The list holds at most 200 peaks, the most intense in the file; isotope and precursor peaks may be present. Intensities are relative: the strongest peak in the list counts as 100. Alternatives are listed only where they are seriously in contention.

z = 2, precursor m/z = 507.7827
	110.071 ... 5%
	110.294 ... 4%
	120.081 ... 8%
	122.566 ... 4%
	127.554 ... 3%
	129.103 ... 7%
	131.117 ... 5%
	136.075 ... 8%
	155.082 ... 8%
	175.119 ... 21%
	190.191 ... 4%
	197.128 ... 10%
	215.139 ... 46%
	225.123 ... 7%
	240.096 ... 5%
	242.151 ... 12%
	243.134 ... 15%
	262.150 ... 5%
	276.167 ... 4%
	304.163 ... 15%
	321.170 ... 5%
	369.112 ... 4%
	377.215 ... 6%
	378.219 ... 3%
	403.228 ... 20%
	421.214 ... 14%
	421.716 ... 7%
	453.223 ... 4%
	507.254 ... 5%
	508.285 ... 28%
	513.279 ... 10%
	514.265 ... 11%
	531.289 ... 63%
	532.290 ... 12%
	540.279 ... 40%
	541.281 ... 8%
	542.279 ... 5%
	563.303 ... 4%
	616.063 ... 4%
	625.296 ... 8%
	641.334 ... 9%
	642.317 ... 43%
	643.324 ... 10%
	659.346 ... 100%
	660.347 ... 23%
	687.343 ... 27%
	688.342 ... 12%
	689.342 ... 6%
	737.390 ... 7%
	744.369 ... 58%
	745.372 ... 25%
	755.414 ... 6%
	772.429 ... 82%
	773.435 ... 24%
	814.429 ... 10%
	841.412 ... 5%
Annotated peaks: y5 659.346, y6 772.429, y4 531.289, a2 215.139, y5-NH3 642.317, y6 M+1 773.435, y5 M+1 660.347, y1 175.119, y3 403.228, b2 243.134, y2 304.163, y4 M+1 532.290, internal-LQ 242.151, y4-NH3 514.265, y5-NH3 M+1 643.324, y4-H2O 513.279, y5-H2O 641.334, b2-H2O 225.123, y6-NH3 755.414, y5-H2O++ 321.170
Sequence: ELLQQVER
P(correct): 99%
Competing matches: none in contention
Modified residues: none | Theoretical neutral mass: 1013.5506 Da | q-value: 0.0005 | Protein match: Cytosolic iron-sulfur assembly component 3 (Ciao3, Q5BK18) | Species: Rattus norvegicus | Order not shown by the fragments: E1-L2

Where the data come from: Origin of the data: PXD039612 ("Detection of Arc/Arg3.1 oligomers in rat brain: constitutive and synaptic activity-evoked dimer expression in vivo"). Origin (species): Rattus norvegicus. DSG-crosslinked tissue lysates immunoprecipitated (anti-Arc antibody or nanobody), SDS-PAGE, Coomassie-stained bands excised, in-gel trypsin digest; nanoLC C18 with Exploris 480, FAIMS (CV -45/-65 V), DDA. The peptides come from proteins digested with trypsin. Which instrument and fragmentation? Orbitrap Exploris 480 and HCD.